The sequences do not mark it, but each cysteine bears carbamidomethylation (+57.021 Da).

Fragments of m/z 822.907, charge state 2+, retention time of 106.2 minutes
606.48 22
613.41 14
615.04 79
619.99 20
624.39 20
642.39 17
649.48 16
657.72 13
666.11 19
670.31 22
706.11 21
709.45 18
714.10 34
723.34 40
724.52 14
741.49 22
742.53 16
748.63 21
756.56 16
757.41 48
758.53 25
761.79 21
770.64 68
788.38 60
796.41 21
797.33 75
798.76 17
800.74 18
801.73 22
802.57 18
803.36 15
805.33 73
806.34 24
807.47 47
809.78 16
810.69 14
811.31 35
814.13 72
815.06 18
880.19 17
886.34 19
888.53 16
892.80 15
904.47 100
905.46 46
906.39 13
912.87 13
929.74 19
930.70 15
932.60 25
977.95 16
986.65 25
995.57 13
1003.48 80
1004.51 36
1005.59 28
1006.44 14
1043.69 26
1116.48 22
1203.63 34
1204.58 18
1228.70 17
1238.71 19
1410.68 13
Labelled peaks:
- 670.31: y6
- 757.41: y7 +S
- 904.47: y8 +F
- 1003.48: y9 +V
- 1116.48: y10 +L
- 1203.63: y11 +S
- 642.39: b6
- 741.49: b7 +V
- 888.53: b8 +F
- 624.39: b6-H2O
- 814.13: precursor-H2O^2
- 905.46: y8 isotope
- 1004.51: y9 isotope
- 1204.58: y11 isotope
Top candidate: EAIQSLVFSDSYTGK - 99%
Elemental formula: C73H113N17O26
Calculated mass: 1643.8043 Da
Matched intensity: 31%
Backbone bonds with an ion: 6 of 14
Order not fixed by the main ion series: E1-Q4, D10-K15

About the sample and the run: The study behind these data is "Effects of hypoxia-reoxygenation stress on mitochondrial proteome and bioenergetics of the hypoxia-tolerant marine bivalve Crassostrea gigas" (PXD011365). The biological material was derived from Magallana gigas. The protein sample was treated with trypsin for digestion. Note that fragmentation was by CID. Expect fragment mass errors of up to 0.5 m/z.